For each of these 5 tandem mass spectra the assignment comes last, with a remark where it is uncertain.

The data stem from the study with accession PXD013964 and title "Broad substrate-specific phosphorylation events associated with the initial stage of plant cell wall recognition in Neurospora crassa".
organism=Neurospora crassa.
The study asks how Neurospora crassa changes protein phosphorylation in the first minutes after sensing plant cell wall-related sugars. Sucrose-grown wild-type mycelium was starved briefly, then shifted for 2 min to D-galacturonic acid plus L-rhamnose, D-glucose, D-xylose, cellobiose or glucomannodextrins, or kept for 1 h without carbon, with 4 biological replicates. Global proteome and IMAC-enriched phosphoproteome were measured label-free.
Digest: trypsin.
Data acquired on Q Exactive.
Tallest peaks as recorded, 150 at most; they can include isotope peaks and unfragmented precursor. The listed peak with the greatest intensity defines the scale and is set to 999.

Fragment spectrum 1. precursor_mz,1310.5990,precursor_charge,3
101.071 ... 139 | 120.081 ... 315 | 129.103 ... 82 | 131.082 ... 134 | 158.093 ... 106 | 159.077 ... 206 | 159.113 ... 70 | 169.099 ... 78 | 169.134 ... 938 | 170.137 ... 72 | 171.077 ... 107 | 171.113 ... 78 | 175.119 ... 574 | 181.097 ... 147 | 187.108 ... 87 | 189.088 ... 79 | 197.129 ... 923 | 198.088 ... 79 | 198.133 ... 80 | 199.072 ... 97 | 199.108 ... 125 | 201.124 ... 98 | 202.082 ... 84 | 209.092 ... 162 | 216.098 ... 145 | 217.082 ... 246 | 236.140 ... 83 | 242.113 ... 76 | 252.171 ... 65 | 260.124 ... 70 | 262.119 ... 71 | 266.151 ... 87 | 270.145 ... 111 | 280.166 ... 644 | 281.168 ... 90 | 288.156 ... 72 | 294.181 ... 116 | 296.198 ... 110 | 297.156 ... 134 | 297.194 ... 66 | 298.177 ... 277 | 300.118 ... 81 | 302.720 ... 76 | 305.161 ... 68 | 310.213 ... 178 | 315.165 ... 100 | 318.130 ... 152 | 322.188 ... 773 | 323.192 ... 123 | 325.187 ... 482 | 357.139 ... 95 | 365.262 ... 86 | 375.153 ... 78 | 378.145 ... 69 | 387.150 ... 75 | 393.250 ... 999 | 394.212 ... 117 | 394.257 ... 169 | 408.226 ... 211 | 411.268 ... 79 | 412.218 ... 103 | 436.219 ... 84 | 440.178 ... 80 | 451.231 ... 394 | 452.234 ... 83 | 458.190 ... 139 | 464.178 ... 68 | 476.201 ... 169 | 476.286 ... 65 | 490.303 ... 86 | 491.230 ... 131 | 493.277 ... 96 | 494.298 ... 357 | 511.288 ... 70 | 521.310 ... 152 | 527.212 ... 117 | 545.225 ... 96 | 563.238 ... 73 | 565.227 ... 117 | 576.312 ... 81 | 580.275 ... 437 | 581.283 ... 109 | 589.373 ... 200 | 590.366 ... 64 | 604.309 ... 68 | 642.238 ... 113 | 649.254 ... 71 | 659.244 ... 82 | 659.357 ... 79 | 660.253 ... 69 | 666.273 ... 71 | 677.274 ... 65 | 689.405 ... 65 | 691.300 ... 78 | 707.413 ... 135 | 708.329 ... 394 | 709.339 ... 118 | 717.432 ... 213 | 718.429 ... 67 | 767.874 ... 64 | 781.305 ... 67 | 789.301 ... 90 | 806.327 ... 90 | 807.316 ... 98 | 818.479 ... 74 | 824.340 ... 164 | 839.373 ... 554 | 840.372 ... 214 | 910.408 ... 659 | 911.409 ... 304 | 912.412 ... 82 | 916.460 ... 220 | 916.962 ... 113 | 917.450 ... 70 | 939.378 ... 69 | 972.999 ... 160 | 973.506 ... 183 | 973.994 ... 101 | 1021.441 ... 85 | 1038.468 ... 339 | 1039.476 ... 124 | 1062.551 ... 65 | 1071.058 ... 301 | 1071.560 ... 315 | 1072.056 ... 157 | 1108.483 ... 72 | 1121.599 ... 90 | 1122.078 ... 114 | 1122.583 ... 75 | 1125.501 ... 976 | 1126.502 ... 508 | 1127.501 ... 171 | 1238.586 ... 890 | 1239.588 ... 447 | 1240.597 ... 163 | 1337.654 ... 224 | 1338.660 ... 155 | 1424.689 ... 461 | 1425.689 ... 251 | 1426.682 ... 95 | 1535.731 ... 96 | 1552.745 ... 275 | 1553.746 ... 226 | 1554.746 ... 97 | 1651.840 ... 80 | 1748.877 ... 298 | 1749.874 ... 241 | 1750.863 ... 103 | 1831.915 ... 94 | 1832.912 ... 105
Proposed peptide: SATDTSNFDSEFTSVTPVLT[Phospho]PVQSVLSQAMQEEFR picked at isotope +1
Posterior probability: 0.98
Calculated monoisotopic mass: 3927.7762 Da; Share of listed intensity explained: 79%; Protein: Protein kinase C-like (NCU06544, P87253); Protein's organism: Neurospora crassa; Residues whose order the peaks leave open: S1-A2, S10-T20, P21-V22
Peaks accounted for: 101.071 [Imm-Q] | 120.081 [Imm-F] | 131.082 [a2] | 158.093 [y1-NH3] | 159.077 [b2] | 159.113 [internal-SV-CO] | 169.099 [internal-SV-H2O] | 169.134 [internal-PV-CO] | 170.137 [internal-PV-CO 13C] | 171.077 [internal-TS-H2O] | 171.113 [internal-TP-CO] | 175.119 [y1] | 181.097 [internal-TP-H2O] | 187.108 [internal-SV] | 189.088 [internal-TS] | 197.129 [internal-PV] | 198.088 [internal-QS-H2O] | 198.133 [internal-PV 13C] | 199.072 [internal-TD-H2O] | 199.108 [internal-TP] | 201.124 [internal-VT] | 202.082 [internal-SN] | 216.098 [internal-QS] | 217.082 [internal-TD] | 242.113 [b3-H2O] | 260.124 [b3] | 262.119 [internal-NF] | 270.145 [internal-TSV-H2O] | 280.166 [internal-VTP-H2O] | 281.168 [internal-VTP-H2O 13C] | 288.156 [internal-TSV] | 297.156 [internal-VQS-H2O] | 298.177 [internal-VTP] | 300.118 [internal-TDT-H2O] | 305.161 [y2-NH3] | 310.213 [internal-PVL] | 315.165 [internal-VQS] | 318.130 [internal-TDT] | 322.188 [y2] | 323.192 [y2 13C] | 325.187 [internal-PVQ] | 357.139 [b4-H2O] | 375.153 [b4] | 378.145 [internal-T[Phospho]PV] | 387.150 [internal-QEE] | 412.218 [internal-PVQS] | 451.231 [y3] | 452.234 [y3 13C] | 458.190 [b5-H2O] | 464.178 [internal-SNFD] | 476.201 [b5] | 491.230 [internal-PVLT[Phospho]] | 511.288 [internal-PVQSV] | 545.225 [b6-H2O] | 563.238 [b6] | 580.275 [y4] | 581.283 [y4 13C] | 677.274 [b7] | 691.300 [y5-NH3] | 708.329 [y5] | 709.339 [y5 13C] | 767.874 [y13-H2O(2+)] | 806.327 [b8-H2O] | 807.316 [b8-NH3] | 824.340 [b8] | 839.373 [y6] | 840.372 [y6 13C] | 910.408 [y7] | 911.409 [y7 13C] | 912.412 [y7 13C2] | 916.460 [y16-H3PO4(2+)] | 916.962 [y16-H3PO4(2+) 13C] | 939.378 [b9] | 972.999 [y17-H3PO4(2+)] | 973.506 [y17-H3PO4(2+) 13C] | 1021.441 [y8-NH3] | 1038.468 [y8] | 1039.476 [y8 13C] | 1071.058 [y19-H3PO4(2+)] | 1071.560 [y19-H3PO4(2+) 13C] | 1072.056 [y19-H3PO4(2+) 13C2] | 1108.483 [y9-NH3] | 1125.501 [y9] | 1126.502 [y9 13C] | 1127.501 [y9 13C2] | 1238.586 [y10] | 1239.588 [y10 13C] | 1240.597 [y10 13C2] | 1337.654 [y11] | 1338.660 [y11 13C] | 1424.689 [y12] | 1425.689 [y12 13C] | 1426.682 [y12 13C2] | 1535.731 [y13-NH3] | 1552.745 [y13] | 1553.746 [y13 13C] | 1554.746 [y13 13C2] | 1748.877 [y15] | 1749.874 [y15 13C] | 1750.863 [y15 13C2] | 1831.915 [y16-H3PO4] | 1832.912 [y16-H3PO4 13C]

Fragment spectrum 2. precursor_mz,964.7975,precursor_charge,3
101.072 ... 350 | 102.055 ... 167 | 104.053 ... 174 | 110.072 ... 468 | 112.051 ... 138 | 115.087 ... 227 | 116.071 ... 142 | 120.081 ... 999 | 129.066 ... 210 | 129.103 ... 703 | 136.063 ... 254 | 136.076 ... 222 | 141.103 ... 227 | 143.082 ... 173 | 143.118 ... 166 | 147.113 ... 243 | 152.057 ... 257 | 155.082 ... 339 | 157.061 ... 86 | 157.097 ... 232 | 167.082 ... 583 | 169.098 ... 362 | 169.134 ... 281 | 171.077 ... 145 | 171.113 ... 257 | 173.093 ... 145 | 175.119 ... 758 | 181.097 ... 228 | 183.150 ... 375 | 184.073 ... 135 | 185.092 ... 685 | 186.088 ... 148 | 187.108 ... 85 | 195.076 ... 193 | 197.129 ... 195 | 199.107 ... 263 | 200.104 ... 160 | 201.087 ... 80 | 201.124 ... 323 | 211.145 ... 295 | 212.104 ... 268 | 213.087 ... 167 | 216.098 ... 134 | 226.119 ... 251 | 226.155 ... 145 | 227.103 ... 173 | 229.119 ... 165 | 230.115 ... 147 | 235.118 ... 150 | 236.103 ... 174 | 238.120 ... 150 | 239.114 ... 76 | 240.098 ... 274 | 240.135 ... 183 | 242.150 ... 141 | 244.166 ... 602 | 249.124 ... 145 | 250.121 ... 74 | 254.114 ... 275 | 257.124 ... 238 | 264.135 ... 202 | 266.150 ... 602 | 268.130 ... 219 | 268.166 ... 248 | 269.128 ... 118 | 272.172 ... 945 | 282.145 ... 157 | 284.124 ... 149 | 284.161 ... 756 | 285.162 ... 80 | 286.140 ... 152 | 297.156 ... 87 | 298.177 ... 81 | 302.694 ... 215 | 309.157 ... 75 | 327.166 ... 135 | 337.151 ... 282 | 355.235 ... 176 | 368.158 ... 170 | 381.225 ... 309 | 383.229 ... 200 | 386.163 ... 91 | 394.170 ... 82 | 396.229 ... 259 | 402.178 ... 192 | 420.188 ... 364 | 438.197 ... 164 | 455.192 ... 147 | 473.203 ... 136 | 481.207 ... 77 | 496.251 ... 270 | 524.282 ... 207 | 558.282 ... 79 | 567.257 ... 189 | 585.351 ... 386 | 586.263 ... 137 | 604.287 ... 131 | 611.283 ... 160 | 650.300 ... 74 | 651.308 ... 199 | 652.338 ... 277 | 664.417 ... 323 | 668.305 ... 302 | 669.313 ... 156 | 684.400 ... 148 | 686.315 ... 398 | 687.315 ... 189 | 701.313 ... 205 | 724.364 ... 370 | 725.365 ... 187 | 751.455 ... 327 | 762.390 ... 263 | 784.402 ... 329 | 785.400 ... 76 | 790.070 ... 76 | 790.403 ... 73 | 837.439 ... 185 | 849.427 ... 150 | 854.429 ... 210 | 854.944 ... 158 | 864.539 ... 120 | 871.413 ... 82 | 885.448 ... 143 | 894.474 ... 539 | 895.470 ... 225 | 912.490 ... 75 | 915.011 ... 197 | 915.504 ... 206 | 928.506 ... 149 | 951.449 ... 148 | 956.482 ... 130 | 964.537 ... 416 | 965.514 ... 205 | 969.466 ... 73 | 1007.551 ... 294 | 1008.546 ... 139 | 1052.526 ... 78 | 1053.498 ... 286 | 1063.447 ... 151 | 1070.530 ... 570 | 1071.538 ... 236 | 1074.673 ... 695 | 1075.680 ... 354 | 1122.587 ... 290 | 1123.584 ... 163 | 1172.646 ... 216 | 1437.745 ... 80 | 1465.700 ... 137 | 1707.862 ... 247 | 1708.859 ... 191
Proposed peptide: SSPTTFT[Phospho]PSVVPSSNSLDLGILDDHPK picked at isotope +1
Posterior probability: 0.30
Lower-ranked matches: SS[Phospho]PTTFTPSVVPSSNSLDLGILDDHPK picked at isotope +1, probability 0.30; SSPTTFTPS[Phospho]VVPSSNSLDLGILDDHPK picked at isotope +1, probability 0.10; SSPTT[Phospho]FTPSVVPSSNSLDLGILDDHPK picked at isotope +1, probability 0.05
Peaks accounted for (top candidate): 110.072 [Imm-H] | 120.081 [Imm-F] | 129.103 [y1-H2O] | 147.113 [y1] | 157.061 [b2-H2O] | 226.155 [y2-H2O] | 244.166 [y2] | 254.114 [b3-H2O] | 381.225 [y3] | 496.251 [y4] | 611.283 [y5] | 724.364 [y6] | 725.365 [y6 13C] | 762.390 [y14(2+)] | 837.439 [y7] | 854.429 [y16(2+)] | 894.474 [y8] | 895.470 [y8 13C] | 1007.551 [y9] | 1008.546 [y9 13C] | 1122.587 [y10] | 1123.584 [y10 13C] | 1707.862 [y16] | 1708.859 [y16 13C]

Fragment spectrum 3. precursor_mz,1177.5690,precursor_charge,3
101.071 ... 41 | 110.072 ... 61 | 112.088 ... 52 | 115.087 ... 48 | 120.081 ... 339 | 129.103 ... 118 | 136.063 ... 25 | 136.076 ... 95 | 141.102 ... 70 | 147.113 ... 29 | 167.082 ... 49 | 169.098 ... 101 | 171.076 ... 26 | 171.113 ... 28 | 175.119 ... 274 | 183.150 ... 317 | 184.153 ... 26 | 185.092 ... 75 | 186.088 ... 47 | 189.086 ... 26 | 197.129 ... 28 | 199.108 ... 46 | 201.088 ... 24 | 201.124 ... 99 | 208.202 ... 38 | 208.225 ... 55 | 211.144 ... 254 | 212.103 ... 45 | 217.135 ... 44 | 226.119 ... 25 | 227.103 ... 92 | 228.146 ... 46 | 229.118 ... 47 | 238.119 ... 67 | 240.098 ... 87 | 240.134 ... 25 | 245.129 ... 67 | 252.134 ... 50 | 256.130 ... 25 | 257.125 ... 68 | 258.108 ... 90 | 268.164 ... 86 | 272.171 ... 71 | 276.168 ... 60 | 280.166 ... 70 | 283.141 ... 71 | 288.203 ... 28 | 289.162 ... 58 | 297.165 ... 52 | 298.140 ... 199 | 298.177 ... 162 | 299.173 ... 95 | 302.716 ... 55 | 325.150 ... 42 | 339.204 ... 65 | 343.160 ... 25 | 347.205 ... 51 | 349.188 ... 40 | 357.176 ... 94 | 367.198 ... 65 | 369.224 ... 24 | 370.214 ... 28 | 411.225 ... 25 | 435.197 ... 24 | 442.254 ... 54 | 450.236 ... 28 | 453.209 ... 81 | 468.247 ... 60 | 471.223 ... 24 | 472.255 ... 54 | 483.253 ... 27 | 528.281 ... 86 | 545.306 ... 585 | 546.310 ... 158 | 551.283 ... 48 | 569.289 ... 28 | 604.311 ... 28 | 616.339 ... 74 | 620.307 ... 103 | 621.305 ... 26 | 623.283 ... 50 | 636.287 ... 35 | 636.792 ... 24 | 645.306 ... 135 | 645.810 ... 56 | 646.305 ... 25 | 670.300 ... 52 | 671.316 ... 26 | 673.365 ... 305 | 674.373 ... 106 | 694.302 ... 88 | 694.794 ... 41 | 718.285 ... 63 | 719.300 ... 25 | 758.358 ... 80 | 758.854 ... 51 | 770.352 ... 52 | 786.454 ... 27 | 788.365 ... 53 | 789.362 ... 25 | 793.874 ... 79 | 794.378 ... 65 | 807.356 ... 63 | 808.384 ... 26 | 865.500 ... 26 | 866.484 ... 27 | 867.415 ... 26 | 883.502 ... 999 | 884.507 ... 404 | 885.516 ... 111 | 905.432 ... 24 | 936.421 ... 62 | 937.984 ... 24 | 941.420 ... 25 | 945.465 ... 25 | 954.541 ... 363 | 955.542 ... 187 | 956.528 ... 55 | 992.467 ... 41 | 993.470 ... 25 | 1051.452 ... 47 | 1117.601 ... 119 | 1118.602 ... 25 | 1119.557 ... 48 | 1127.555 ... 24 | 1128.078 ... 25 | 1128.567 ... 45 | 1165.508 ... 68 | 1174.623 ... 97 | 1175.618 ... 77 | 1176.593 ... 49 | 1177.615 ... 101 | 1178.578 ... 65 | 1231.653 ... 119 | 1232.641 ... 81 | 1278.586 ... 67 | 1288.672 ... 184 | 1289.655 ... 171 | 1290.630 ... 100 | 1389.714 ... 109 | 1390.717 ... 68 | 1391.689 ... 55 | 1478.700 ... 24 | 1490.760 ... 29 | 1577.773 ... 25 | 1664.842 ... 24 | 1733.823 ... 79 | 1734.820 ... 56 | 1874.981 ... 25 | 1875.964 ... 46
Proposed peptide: STSVNS[Phospho]TFSFAANLFPLSSTTGGGYAPLGAPTATR picked at isotope +2
Posterior probability: 0.20
Lower-ranked matches: STSVNSTFS[Phospho]FAANLFPLSSTTGGGYAPLGAPTATR picked at isotope +2, probability 0.15; S[Phospho]TSVNSTFSFAANLFPLSSTTGGGYAPLGAPTATR picked at isotope +2, probability 0.10; STSVNST[Phospho]FSFAANLFPLSSTTGGGYAPLGAPTATR picked at isotope +2, probability 0.10
Peaks accounted for (top candidate): 112.088 [Imm-R-NH3] | 120.081 [Imm-F] | 136.076 [Imm-Y] | 141.102 [internal-AP-CO] | 169.098 [internal-AP] | 171.076 [b2-H2O] | 171.113 [internal-LG] | 175.119 [y1] | 183.150 [internal-PL-CO] | 184.153 [internal-PL-CO 13C] | 186.088 [internal-AN] | 189.086 [b2] | 199.108 [internal-PT] | 201.124 [internal-LS] | 211.144 [internal-PL] | 217.135 [internal-FP-CO] | 226.119 [internal-GAP] | 245.129 [internal-FP] | 257.125 [internal-AAN] | 258.108 [b3-H2O] | 268.164 [internal-PLG] | 276.168 [y2] | 280.166 [internal-PLS-H2O] | 298.177 [internal-PLS] | 299.173 [internal-ANL] | 339.204 [internal-APLG] | 347.205 [y3] | 357.176 [b4-H2O] | 442.254 [y9(2+)] | 471.223 [b5-H2O] | 472.255 [internal-NLFP] | 528.281 [y5-NH3] | 545.306 [y5] | 546.310 [y5 13C] | 616.339 [y6] | 673.365 [y7] | 674.373 [y7 13C] | 786.454 [y8] | 865.500 [y9-H2O] | 866.484 [y9-NH3] | 883.502 [y9] | 884.507 [y9 13C] | 885.516 [y9 13C2] | 937.984 [y20(2+)] | 954.541 [y10] | 955.542 [y10 13C] | 1117.601 [y11] | 1118.602 [y11 13C] | 1174.623 [y12] | 1175.618 [y12 13C] | 1231.653 [y13] | 1288.672 [y14] | 1389.714 [y15] | 1390.717 [y15 13C] | 1490.760 [y16] | 1664.842 [y18] | 1874.981 [y20]

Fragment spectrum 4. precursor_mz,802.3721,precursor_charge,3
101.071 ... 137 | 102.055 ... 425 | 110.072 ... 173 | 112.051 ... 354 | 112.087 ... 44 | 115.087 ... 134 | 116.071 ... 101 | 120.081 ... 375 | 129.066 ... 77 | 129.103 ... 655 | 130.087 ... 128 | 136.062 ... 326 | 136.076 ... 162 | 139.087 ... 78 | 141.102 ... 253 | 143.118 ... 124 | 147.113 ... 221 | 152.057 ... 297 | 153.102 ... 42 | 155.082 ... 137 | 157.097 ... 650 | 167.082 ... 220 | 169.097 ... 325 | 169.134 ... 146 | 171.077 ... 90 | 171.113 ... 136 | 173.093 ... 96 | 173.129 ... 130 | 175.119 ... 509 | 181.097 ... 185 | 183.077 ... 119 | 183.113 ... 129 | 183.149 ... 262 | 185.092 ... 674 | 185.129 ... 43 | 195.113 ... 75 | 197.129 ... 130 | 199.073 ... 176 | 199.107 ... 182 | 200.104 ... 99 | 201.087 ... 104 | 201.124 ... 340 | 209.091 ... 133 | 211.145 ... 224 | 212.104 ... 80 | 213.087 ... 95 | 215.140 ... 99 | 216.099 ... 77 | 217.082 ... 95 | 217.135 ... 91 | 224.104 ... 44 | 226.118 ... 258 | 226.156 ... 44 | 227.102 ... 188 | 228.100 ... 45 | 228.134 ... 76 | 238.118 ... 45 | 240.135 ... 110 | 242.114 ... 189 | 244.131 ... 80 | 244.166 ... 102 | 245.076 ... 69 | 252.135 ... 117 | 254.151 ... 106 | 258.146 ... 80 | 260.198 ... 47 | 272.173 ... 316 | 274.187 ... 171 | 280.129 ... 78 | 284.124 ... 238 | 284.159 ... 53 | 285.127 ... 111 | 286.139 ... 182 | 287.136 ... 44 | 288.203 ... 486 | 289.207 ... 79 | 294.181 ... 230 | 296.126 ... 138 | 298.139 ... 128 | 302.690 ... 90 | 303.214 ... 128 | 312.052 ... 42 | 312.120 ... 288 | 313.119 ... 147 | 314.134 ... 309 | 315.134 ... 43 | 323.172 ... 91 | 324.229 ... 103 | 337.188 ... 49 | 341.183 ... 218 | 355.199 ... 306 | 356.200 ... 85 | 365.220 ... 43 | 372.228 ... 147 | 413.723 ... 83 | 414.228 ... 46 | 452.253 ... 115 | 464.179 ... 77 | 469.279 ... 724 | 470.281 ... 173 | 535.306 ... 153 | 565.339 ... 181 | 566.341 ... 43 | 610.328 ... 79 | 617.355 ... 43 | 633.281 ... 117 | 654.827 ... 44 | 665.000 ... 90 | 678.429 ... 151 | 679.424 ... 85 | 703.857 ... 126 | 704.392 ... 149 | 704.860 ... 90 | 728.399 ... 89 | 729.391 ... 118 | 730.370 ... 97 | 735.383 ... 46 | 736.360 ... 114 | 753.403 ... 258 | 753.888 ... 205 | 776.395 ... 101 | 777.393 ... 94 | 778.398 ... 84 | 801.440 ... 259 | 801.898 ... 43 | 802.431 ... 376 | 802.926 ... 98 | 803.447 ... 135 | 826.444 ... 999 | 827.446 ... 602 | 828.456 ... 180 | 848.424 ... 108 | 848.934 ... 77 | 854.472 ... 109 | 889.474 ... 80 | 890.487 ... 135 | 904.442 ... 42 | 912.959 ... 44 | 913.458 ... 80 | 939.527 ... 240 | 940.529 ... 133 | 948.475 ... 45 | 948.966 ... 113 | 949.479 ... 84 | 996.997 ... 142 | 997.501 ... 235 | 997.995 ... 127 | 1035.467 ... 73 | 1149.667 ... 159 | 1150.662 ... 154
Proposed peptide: SPEPAESAS[Phospho]EDELKEQKPPQK picked at isotope +1
Posterior probability: 0.55
Lower-ranked matches: SPEPAES[Phospho]ASEDELKEQKPPQK picked at isotope +1, probability 0.35
Protein: SGS-domain-containing protein (NCU01118, F5HGH3); Protein's organism: Neurospora crassa
Peaks accounted for (top candidate): 101.071 [Imm-Q] | 102.055 [Imm-E] | 129.103 [y1-H2O] | 130.087 [y1-NH3] | 147.113 [y1] | 157.097 [a2] | 167.082 [b2-H2O] | 185.092 [b2] | 258.146 [y2-NH3] | 280.129 [internal-EPA-H2O] | 286.139 [a3] | 296.126 [b3-H2O] | 298.139 [internal-EPA] | 314.134 [b3] | 315.134 [b3 13C] | 323.172 [internal-PPQ] | 355.199 [y3-NH3] | 356.200 [y3-NH3 13C] | 372.228 [y3] | 452.253 [y4-NH3] | 469.279 [y4] | 470.281 [y4 13C] | 848.424 [y15-H3PO4(2+)] | 854.472 [y7] | 912.959 [y16-H3PO4(2+)] | 913.458 [y16-H3PO4(2+) 13C] | 948.475 [y17-H3PO4(2+)] | 996.997 [y18-H3PO4(2+)] | 997.501 [y18-H3PO4(2+) 13C] | 997.995 [y18-H3PO4(2+) 13C2]

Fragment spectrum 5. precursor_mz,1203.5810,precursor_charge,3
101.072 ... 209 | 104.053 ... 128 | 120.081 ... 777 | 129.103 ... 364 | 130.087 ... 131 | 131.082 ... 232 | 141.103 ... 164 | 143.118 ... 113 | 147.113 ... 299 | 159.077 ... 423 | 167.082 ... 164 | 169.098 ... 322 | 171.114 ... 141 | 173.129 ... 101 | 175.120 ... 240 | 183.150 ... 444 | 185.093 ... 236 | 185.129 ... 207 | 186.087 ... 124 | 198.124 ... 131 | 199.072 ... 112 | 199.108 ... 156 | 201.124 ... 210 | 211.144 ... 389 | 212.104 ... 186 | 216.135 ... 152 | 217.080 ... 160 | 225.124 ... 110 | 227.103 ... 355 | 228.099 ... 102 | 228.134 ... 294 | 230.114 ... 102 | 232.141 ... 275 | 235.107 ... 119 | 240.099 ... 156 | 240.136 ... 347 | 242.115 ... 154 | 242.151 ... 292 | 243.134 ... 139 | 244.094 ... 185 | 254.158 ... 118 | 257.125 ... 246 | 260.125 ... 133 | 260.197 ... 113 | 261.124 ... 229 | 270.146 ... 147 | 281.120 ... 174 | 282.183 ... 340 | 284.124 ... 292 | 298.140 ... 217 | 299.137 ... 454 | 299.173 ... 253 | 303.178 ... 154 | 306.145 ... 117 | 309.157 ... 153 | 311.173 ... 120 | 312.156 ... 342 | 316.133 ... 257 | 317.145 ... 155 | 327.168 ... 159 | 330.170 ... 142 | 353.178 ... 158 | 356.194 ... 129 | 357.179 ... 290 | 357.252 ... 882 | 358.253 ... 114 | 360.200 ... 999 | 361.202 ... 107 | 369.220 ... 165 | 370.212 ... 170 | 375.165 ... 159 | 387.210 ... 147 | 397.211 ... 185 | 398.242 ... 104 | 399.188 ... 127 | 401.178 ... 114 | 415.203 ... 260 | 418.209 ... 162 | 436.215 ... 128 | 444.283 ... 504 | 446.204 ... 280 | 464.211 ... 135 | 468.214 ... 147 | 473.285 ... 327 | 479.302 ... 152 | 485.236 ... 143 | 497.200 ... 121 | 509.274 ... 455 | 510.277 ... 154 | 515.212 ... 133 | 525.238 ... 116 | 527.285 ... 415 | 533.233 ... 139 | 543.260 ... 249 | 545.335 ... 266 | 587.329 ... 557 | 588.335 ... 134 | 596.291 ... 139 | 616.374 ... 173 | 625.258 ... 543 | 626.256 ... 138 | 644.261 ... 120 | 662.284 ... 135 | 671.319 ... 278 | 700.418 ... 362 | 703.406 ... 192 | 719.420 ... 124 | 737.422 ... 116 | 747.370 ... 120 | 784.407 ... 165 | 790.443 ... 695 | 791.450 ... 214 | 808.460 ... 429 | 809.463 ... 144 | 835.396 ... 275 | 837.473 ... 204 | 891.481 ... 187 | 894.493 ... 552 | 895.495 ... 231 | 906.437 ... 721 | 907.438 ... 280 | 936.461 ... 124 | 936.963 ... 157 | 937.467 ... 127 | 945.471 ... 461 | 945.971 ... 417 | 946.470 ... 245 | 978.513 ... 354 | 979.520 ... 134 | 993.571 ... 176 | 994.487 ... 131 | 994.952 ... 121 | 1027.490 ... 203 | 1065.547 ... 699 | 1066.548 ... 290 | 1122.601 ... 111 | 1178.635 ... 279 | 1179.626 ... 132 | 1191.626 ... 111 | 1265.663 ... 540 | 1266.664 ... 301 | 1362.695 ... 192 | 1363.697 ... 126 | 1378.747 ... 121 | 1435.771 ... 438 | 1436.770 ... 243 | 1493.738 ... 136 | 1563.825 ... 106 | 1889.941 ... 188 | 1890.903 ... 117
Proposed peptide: SATGFSELEASSLAVGLPEGLMGNS[Phospho]EVGHLNIGAGR picked at isotope +1
Posterior probability: 0.90
Calculated monoisotopic mass: 3606.7025 Da; Share of listed intensity explained: 34%; Protein: 2,3-bisphosphoglycerate-independent phosphoglycerate mutase (emp-6, Q7S5B2); Protein's organism: Neurospora crassa; Residues whose order the peaks leave open: S1-A2, S6-S25
Peaks accounted for: 104.053 [Imm-M] | 120.081 [Imm-F] | 131.082 [a2] | 159.077 [b2] | 175.120 [y1] | 186.087 [internal-GAG] | 212.104 [internal-ATG-H2O] | 228.134 [internal-AVG] | 230.114 [internal-ATG] | 232.141 [y2] | 242.115 [b3-H2O] | 242.151 [internal-IGA] | 260.125 [b3] | 284.124 [internal-PEG] | 299.137 [b4-H2O] | 299.173 [internal-IGAG] | 303.178 [y3] | 306.145 [internal-TGF] | 312.156 [internal-SEL-H2O] | 317.145 [b4] | 330.170 [internal-SEL] | 356.194 [internal-NIGA] | 360.200 [y4] | 361.202 [y4 13C] | 397.211 [internal-GLPE] | 398.242 [internal-LNIG] | 446.204 [b5-H2O] | 464.211 [b5] | 473.285 [y5] | 533.233 [b6-H2O] | 587.329 [y6] | 588.335 [y6 13C] | 662.284 [b7-H2O] | 700.418 [y7] | 747.370 [y15-H3PO4(2+)] | 837.473 [y8] | 894.493 [y9] | 895.495 [y9 13C] | 945.471 [y19-H3PO4(2+)] | 945.971 [y19-H3PO4(2+) 13C] | 946.470 [y19-H3PO4(2+) 13C2] | 993.571 [y10] | 1122.601 [y11] | 1191.626 [y12-H3PO4] | 1362.695 [y14-H3PO4] | 1363.697 [y14-H3PO4 13C] | 1493.738 [y15-H3PO4] | 1889.941 [y19-H3PO4]